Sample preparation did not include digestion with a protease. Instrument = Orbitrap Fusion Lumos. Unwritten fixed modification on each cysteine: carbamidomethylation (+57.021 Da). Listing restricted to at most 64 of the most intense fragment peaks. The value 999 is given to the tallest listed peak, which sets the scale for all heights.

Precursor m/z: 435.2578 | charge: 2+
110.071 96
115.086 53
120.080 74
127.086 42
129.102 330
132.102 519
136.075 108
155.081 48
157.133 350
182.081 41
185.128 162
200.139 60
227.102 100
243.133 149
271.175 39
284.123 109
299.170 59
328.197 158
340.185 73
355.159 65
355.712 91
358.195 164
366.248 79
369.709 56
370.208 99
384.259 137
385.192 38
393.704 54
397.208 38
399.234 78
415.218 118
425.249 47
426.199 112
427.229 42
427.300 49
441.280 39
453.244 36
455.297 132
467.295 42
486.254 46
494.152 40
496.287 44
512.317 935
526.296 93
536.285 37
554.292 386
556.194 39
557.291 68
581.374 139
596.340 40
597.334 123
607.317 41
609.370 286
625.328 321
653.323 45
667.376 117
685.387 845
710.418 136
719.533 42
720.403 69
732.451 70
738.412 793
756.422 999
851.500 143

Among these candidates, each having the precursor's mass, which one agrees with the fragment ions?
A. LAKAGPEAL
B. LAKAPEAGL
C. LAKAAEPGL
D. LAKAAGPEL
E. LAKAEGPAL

Pick D, LAKAAGPEL. The counts of b and y ions that match are 11 for A, 9 for B, 11 for C, 14 for D and 10 for E.

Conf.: high
Matched peaks: {"int GP-CO": 127.09, "y1": 132.10, "int GP": 155.08, "a2": 157.13, "b2": 185.13, "int AK": 200.14, "int PE": 227.10, "y2-H2O": 243.13, "int AKA": 271.18, "int GPE": 284.12, "int KAAG": 328.20, "y3-H2O": 340.19, "int AGPE": 355.16, "y3": 358.20, "b4-H2O": 366.25, "b8++": 369.71, "b4": 384.26, "y4-H2O": 397.21, "y4": 415.22, "a5": 427.30, "b5": 455.30, "y5": 486.25, "b6": 512.32, "y6": 557.29, "a7": 581.37, "b7": 609.37, "y7-H2O": 667.38, "y7": 685.39, "a8": 710.42, "b8-H2O": 720.40, "b8": 738.41, "y8": 756.42}